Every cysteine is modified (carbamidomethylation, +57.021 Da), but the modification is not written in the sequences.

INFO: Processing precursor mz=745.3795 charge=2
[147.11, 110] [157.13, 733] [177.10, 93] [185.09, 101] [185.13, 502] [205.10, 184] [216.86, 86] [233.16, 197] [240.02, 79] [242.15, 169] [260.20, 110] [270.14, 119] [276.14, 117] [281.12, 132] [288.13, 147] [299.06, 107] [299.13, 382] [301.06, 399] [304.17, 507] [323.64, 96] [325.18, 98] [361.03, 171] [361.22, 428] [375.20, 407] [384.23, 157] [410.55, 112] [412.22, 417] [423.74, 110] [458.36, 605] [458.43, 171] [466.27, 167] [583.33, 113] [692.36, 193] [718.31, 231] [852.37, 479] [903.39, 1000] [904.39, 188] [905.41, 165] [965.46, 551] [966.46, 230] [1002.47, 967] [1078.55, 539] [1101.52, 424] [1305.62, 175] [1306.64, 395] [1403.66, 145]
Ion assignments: 147.11 y1, 260.20 y2, 852.37 y7, 965.46 y8, 1078.55 y9, 185.09 b2, 299.13 b3, 412.22 b4, 281.12 b3-H2O, 384.23 a4
Proposed sequence: PSNLLLN(deam)TTCDLK (confidence 0.50); or PSNLLIN(deam)TTCDLK (confidence 0.50)
The I/L forms fit the peaks equally well.

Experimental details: Sample source (organism): Homo sapiens. Conditions of this sample: strain: U2OS; material: whole cell lysate; method: SILAC (light vs heavy arginine), Q Exactive Top10 DDA. The proteins had been digested by trypsin. Fragmentation used: HCD.